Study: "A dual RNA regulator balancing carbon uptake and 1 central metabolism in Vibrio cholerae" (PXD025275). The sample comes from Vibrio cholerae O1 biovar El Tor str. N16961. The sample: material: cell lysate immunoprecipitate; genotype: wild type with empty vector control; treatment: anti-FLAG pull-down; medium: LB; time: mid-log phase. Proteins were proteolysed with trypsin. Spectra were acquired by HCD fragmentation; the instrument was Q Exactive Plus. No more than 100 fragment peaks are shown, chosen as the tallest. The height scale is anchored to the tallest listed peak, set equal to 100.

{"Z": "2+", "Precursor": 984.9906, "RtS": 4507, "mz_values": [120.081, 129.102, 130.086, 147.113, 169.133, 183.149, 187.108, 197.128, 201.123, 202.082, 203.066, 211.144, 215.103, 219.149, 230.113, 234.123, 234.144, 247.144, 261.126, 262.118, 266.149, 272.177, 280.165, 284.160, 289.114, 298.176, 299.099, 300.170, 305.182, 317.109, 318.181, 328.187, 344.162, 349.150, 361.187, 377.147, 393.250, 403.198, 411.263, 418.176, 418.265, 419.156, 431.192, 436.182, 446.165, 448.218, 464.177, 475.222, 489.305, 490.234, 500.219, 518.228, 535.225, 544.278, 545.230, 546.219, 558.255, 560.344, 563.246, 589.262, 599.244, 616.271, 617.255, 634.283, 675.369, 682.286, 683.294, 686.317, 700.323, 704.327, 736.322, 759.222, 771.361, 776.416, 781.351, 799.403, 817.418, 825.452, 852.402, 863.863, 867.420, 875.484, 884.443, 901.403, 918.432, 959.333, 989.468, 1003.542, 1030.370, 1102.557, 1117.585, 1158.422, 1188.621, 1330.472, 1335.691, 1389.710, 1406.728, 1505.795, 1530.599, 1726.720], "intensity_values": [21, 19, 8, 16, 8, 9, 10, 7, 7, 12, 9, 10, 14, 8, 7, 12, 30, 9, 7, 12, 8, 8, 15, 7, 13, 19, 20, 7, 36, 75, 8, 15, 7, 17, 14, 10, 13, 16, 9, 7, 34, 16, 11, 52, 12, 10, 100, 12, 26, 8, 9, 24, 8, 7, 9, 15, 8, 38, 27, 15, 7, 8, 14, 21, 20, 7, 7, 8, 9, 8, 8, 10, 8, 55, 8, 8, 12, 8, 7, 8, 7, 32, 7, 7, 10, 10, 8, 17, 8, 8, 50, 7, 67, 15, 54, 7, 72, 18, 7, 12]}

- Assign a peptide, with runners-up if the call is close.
  DSNFVAFANQVTDAALASK (secure)

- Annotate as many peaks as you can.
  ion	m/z
imm(F)	120.08
y1-H2O	129.10
y1-NH3	130.09
y1	147.11
internal VT	201.12
internal SN	202.08
b2	203.07
internal FV-CO	219.15
internal NF-CO	234.12
y2	234.14
internal FV	247.14
internal NF	262.12
a3	289.11
b3-H2O	299.10
y3	305.18
b3	317.11
internal FVA	318.18
internal SNF	349.15
internal NFV	361.19
y4	418.27
a4	436.18
b4-H2O	446.17
internal SNFV	448.22
b4	464.18
y5	489.31
b5-H2O	545.23
b5-NH3	546.22
y6	560.34
b5	563.25
b6-H2O	616.27
b6-NH3	617.26
b6	634.28
y7	675.37
y8	776.42
b7	781.35
y9	875.48
y10	1003.54
y11	1117.59
y12	1188.62
y13	1335.69
y14-NH3	1389.71
y14	1406.73
y15	1505.80

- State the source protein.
  Elongation factor Ts (tsf, Q9KPV3), residues 85 to 103.

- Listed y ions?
  y1, y2, y3, y4, y5, y6, y7, y8, y9, y10, y11, y12, y13, y14 and y15.

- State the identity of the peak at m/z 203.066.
  m/z 203.066 is due to b2, that is, the first 2 residues (DS), charge 1+.